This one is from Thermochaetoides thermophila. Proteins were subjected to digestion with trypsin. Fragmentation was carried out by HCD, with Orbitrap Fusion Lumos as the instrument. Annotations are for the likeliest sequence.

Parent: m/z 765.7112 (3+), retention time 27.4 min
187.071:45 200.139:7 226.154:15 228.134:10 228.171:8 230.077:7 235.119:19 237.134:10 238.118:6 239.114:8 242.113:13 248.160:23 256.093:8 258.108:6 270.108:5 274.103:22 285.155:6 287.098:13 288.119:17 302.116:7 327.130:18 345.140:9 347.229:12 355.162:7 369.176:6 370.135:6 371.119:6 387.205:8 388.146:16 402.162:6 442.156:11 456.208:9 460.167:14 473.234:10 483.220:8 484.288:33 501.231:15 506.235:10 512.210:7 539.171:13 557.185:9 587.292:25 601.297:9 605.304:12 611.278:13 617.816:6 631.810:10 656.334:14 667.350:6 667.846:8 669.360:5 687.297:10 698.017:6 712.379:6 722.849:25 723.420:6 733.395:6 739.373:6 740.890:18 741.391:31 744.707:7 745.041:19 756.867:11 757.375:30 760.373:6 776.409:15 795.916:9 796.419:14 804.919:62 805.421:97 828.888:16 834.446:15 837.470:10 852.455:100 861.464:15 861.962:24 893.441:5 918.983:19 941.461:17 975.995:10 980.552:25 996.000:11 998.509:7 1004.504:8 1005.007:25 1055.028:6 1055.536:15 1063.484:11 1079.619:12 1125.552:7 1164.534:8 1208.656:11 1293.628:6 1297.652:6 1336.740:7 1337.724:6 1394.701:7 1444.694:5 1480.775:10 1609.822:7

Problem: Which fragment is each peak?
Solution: 248.160 -> y2 | 347.229 -> y3 | 484.288 -> y4 | 656.334 -> y6 | 852.455 -> y8 | 980.552 -> y9 | 1079.619 -> y10 | 1208.656 -> y11 | 712.379 -> y14++ | 1480.775 -> y15 | 740.890 -> y15++ | 776.409 -> y16++ | 804.919 -> y17++ | 861.464 -> y18++ | 975.995 -> y20++ | 1004.504 -> y21++ | 1055.028 -> y22++ | 187.071 -> b2 | 288.119 -> b3 | 345.140 -> b4 | 460.167 -> b5 | 687.297 -> b7 | 834.446 -> y8-H2O | 795.916 -> y17-H2O++ | 996.000 -> y21-NH3++ | 270.108 -> b3-H2O | 327.130 -> b4-H2O | 442.156 -> b5-H2O | 557.185 -> b6-NH3 | 200.139 -> internal NL-CO | 226.154 -> internal KP | 228.134 -> internal NL | 228.171 -> internal VK | 230.077 -> internal DN | 237.134 -> internal HV | 256.093 -> internal TGD-H2O | 258.108 -> internal GAE | 274.103 -> internal TGD | 285.155 -> internal NLG | 287.098 -> internal GDN | 369.176 -> internal PVGD | 388.146 -> internal TGDN | 506.235 -> internal PVGDH | 605.304 -> internal PVGDHV | 741.391 -> y15++ isotope | 796.419 -> y17-H2O++ isotope | 805.421 -> y17++ isotope | 861.962 -> y18++ isotope

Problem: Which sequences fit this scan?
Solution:
1. DATGDNLGAGSGAEVKPVGDHVTK (0.99)